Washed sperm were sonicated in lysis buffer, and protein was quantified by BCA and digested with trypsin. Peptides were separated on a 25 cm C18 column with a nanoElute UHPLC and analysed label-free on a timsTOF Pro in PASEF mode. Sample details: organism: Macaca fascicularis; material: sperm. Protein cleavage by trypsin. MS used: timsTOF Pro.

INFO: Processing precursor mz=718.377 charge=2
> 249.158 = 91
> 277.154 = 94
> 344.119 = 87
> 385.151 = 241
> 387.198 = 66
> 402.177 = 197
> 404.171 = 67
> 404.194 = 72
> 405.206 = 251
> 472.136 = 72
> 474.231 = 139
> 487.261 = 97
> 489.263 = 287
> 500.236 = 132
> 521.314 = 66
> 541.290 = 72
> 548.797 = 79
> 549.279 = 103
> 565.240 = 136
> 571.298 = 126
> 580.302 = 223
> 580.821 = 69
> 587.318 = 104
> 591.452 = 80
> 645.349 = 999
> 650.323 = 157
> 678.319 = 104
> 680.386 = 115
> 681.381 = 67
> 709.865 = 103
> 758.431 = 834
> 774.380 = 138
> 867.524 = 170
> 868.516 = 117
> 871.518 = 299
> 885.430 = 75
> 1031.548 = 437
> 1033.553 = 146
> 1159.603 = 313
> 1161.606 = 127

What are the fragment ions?
645.349 (y6+), 758.431 (y7+), 1031.548 (y9+), 1159.603 (y10+), 871.518 (y8+), 489.263 (y4+), 405.206 (b3+), 580.302 (y10++), 402.177 (internal-LQC(+57.02)), 650.323 (a5+), 774.380 (b6-NH3+), 565.240 (b4+), 571.298 (y5-NH3+), 678.319 (b5+), 709.865 (precursor-NH3++), 277.154 (b2+), 249.158 (a2+), 387.198 (b3-H2O+)

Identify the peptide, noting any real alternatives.
#1 YLQC(+57.02)ILGVDNIK | very strong

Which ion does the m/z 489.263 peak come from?
At m/z 489.263 the ion is y4+, which denotes the last 4 residues (DNIK), charge 1+.